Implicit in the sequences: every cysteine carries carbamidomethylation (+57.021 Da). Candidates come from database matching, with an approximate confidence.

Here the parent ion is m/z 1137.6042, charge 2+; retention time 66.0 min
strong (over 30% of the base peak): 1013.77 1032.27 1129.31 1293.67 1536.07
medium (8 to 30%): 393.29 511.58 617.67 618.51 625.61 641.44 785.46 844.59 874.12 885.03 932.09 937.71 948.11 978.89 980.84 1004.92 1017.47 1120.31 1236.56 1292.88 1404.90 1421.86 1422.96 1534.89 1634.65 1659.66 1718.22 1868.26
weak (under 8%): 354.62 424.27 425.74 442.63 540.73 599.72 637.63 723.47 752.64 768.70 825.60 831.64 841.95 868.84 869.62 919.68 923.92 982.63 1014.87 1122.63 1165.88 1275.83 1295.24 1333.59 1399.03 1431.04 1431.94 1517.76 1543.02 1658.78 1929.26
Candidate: ELGIDIVIEGTGVFVDREGAGK, good, 90%
Modified residues: none
Calculated monoisotopic mass: 2273.1903 Da
Precursor error: +1.5 ppm
Share of listed intensity explained: 24%
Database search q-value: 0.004
Precursor neutral mass: 2273.194 Da
Order not shown by the fragments: E1-D5, T11-V13, R17-K22
Fragment matches: [(617.67, "y6"), (831.64, "y8"), (978.89, "y9"), (618.51, "y12²⁺"), (1292.88, "y13"), (1421.86, "y14"), (1534.89, "y15"), (874.12, "y17²⁺"), (641.44, "b6"), (982.63, "b9"), (1543.02, "b15"), (1275.83, "y13-NH3"), (1404.90, "y14-NH3"), (1122.63, "b11-H2O"), (825.60, "a8")]

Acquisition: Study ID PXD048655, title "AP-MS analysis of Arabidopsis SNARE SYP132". Organism: Arabidopsis thaliana. Sample details: material: plasma membrane fraction, GFP-trap co-immunoprecipitate. Digest: trypsin. The instrument in this experiment was LTQ Orbitrap Elite; ions were fragmented by CID. Fragment tolerance: 0.5 m/z.